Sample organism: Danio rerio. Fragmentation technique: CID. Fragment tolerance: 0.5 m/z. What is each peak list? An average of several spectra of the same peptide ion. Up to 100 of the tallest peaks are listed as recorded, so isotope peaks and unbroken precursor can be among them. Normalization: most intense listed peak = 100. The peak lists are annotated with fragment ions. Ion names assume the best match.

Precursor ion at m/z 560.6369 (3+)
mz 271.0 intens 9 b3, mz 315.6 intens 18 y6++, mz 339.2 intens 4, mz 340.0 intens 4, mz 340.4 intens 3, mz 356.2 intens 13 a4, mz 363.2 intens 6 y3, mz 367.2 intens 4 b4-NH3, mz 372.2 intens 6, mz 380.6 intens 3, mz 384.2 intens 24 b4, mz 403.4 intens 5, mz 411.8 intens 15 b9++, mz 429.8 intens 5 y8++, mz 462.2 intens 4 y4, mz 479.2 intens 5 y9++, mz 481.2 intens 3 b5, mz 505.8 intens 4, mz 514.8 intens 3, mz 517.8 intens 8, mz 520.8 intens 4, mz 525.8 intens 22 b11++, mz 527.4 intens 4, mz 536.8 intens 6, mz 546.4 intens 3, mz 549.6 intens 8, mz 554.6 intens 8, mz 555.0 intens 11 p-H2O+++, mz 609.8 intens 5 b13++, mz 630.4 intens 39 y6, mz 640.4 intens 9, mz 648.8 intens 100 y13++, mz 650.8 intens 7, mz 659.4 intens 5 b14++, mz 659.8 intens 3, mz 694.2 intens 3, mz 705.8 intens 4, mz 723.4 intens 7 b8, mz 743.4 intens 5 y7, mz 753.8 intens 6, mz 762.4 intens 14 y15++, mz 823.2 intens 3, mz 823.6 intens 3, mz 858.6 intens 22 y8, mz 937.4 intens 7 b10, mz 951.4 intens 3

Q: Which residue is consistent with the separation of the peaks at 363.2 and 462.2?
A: The gap equals 99.0 and corresponds to valine (V), which has a residue mass of 99.1.

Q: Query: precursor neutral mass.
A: The m/z less the proton mass (1.00728), all multiplied by 3, is 1678.889 Da.

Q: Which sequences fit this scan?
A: GVNLPGANVDLPAVSEK
Est. probability: 99%

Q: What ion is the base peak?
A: m/z 648.8 corresponds to y13++, i.e. the last 13 residues (PGANVDLPAVSEK), charge 2+.